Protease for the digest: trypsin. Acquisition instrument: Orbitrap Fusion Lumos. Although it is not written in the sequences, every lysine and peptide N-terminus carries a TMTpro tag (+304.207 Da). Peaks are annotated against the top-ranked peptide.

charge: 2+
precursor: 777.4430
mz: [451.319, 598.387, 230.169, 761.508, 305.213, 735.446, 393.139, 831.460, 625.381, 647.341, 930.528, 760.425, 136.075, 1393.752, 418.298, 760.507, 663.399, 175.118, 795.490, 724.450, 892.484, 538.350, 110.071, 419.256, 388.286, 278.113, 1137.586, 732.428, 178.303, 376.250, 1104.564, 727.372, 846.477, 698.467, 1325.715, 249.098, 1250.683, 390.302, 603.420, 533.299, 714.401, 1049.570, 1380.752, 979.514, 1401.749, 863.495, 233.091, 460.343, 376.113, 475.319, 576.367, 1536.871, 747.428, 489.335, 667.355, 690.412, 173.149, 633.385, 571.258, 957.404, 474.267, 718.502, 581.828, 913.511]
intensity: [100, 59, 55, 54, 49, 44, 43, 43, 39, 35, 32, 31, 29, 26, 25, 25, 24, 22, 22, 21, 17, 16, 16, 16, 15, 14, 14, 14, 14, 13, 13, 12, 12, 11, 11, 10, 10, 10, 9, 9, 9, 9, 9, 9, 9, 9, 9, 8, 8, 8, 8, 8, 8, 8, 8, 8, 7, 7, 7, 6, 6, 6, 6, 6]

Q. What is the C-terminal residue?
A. Lysine [K].

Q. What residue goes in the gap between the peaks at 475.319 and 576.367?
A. The separation is 101.048, consistent with threonine (T) at residue mass 101.048.

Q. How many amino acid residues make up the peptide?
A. Peptide length = 11 residues.

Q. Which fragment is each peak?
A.
| m/z | ion |
|---|---|
| 451.32 | y1 +K |
| 663.40 | y3 +PD |
| 418.30 | b1 +L |
| 475.32 | b2 +G |
| 576.37 | b3 +T |
| 633.39 | b4 +G |
| 690.41 | b5 +G |
| 747.43 | b6 +G |
| 390.30 | a1 |
| 305.21 | intact tag |

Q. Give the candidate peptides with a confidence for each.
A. LGTGGGGSPDK [99%]

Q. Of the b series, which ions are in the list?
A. b1, b2, b3, b4, b5 and b6.

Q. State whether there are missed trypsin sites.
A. Zero missed sites.